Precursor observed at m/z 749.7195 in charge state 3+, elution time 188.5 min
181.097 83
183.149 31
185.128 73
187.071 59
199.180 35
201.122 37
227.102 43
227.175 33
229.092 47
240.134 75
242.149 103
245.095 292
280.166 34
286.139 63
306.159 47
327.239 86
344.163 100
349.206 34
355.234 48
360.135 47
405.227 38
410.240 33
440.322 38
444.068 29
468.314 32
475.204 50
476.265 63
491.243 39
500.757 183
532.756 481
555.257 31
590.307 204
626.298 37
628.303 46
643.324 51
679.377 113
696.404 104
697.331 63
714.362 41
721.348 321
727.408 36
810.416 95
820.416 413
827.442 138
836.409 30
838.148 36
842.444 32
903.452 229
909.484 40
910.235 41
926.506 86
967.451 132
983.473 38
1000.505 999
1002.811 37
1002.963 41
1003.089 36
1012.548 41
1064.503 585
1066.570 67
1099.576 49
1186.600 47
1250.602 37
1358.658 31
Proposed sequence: LAGLLNNMVASVPM(ox)VMNAVMR
Match confidence: almost certain, 99%
Alternative assignments: none close
Modified residues: oxidation on M14; Formula: C95H167N27O27S4; Mass error: -1.8 ppm; Backbone bonds with an ion: 16 of 20; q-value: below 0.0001; Protein's organism: Chlorobaculum tepidum; Measured neutral mass: 2246.137 Da
Fragment annotation:
185.128: b2
199.180: LL-CO internal
227.175: LL internal
229.092: NN internal
242.149: b3
245.095: PM(ox) internal
306.159: y2
327.239: a4
344.163: VPM(ox) internal
355.234: b4
360.135: NNM internal
405.227: y3
440.322: a5
468.314: b5
475.204: PM(ox)VM internal
476.265: y4
500.757: y9-CH4SO++
532.756: y9++
590.307: y5
679.377: b7-NH3
696.404: b7
721.348: y6
810.416: b8-NH3
820.416: y7
827.442: b8
903.452: y8-CH4SO
909.484: b9-NH3
926.506: b9
967.451: y8
1000.505: y9-CH4SO
1064.503: y9
1066.570: b11-H2O
1099.576: y10-CH4SO
1186.600: y11-CH4SO
1250.602: y11

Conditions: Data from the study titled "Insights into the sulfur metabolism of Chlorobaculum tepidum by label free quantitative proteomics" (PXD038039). Sample from Chlorobaculum tepidum TLS. The proteins had been digested by trypsin. Note that fragmentation was by HCD.